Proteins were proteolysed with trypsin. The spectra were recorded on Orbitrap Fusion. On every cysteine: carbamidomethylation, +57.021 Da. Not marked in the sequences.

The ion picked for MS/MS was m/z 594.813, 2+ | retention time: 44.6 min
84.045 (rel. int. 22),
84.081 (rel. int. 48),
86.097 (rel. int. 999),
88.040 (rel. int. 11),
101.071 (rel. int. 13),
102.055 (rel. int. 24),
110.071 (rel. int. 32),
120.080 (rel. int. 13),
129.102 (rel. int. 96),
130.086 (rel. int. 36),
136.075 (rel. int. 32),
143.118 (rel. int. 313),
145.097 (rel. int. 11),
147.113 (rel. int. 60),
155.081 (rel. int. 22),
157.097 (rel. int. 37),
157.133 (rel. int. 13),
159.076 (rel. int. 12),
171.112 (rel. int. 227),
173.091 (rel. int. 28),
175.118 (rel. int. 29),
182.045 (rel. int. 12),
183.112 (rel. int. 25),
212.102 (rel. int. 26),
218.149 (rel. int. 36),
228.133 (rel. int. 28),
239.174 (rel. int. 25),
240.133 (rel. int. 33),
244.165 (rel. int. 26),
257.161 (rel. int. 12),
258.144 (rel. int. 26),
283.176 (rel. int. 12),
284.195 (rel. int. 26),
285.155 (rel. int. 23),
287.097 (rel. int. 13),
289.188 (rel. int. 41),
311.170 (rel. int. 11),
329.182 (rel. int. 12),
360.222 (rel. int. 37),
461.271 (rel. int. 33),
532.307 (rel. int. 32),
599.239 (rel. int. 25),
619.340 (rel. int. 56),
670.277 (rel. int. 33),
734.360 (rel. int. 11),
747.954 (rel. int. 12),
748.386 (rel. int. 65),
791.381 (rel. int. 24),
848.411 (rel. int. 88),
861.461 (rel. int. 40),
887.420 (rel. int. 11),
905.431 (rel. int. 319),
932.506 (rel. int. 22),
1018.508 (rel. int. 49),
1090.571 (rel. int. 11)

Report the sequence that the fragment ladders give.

The 2+ precursor at m/z 594.813 corresponds to a neutral mass of 1187.611 Da.

y ions, from the C-terminus, starting at water plus a proton (19.018):
y1 147.113: +128.095 = K
y2 218.149: +71.036 = A
y3 289.188: +71.039 = A
y4 360.222: +71.034 = A
y5 461.271: +101.049 = T
y6 532.307: +71.036 = A
y7 619.340: +87.033 = S
y8 734.360: +115.020 = D
y9 791.381: +57.021 = G
y10 848.411: +57.030 = G
y11 905.431: +57.020 = G
y12 1018.508: +113.077 = L/I
The whole peptide (MH+) lies 170.11 above the last y ion, matching a gap that fits A + V, or G + L/I (order open)

The b series goes from the N-terminus, and its starting value is a proton (1.007):
b2 171.112: +170.105 = a gap that fits A + V, or G + L/I (order open)
b3 284.195: +113.083 = L/I

These singly charged ions give only part of the sequence: <170.105>LGGGDSATAAAK. L = Leu or Ile.

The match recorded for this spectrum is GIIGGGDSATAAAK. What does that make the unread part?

170.105 Da is GI, whose residues add up to 170.106.
Its calculated mass is 1187.615 Da, and the precursor gives 1187.611.

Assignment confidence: 99%
Assignments: {"y1": 147.113, "y2": 218.149, "y3": 289.188, "y4": 360.222, "y5": 461.271, "y6": 532.307, "y7": 619.340, "y8": 734.360, "y9": 791.381, "y10": 848.411, "y11": 905.431, "y12": 1018.508, "b2": 171.112, "b3": 284.195, "y1-H2O": 129.102, "y1-NH3": 130.086, "y11-H2O": 887.420, "a2": 143.118, "int(AT-CO)": 145.097, "int(AT-H2O)": 155.081, "int(SA)": 159.076, "int(AT)": 173.091, "int(IGG)": 228.133, "int(IGGG)": 285.155, "int(GGGD)": 287.097, "imm. K-NH3": 84.081, "imm. L/I": 86.097, "imm. D": 88.040}